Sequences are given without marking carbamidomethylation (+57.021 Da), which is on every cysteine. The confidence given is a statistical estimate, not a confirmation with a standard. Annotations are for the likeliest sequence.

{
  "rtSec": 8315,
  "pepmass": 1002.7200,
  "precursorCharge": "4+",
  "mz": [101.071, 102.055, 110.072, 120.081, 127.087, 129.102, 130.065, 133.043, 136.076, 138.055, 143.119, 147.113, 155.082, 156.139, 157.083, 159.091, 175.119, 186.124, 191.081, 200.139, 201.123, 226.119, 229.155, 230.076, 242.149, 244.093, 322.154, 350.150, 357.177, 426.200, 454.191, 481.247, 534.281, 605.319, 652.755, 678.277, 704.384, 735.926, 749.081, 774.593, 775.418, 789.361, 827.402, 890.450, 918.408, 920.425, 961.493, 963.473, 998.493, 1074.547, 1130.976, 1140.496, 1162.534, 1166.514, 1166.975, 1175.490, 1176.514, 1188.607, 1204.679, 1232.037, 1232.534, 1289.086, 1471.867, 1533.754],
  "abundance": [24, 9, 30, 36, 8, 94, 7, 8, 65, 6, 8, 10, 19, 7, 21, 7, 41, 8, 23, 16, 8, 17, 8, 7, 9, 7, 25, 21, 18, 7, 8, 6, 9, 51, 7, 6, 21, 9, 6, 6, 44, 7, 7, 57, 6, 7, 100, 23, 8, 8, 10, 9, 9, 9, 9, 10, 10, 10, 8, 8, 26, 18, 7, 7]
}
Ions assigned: 175.119 [y1 +R], 534.281 [y4 +CAK], 605.319 [y5 +A], 704.384 [y6 +V], 775.418 [y7 +A], 890.450 [y8 +D], 961.493 [y9 +A], 481.247 [y9(2+)], 1188.607 [y11 +NI], 350.150 [b2 +YW], 1175.490 [b21(2+)], 1232.037 [b22(2+) +L], 1130.976 [b20-18(2+)], 1166.975 [b21-17(2+)], 322.154 [a2], 127.087 [PG-28 internal], 155.082 [PG internal], 186.124 [GK internal], 200.139 [AK internal], 201.123 [LS internal], 226.119 [PGA internal], 230.076 [ND internal], 242.149 [LQ internal], 244.093 [QD internal], 357.177 [LQD internal], 101.071 [Q immonium], 110.072 [H immonium], 133.043 [C(cam) immonium], 136.076 [Y immonium], 159.091 [W immonium], 1232.534 [b22(2+) 13C]
Candidates, best first:
  YWCNDGKTPGAVNACHLSCSALLQDNIADAVACAKR picked at isotope +1 [fairly confident]
Modified residues: only the fixed ones
Share of listed intensity explained: 62%
Source protein: Lysozyme C (LYZ, P61626)
Neutral mass: 4006.851 Da (M+1 peak)
Residues the ladder does not order: Y1-W2, C3-A21, L23-D25, N26-I27, C33-K35

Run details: Sampled organism(s): Homo sapiens. The proteins were cleaved with trypsin. Peptides were fragmented with HCD.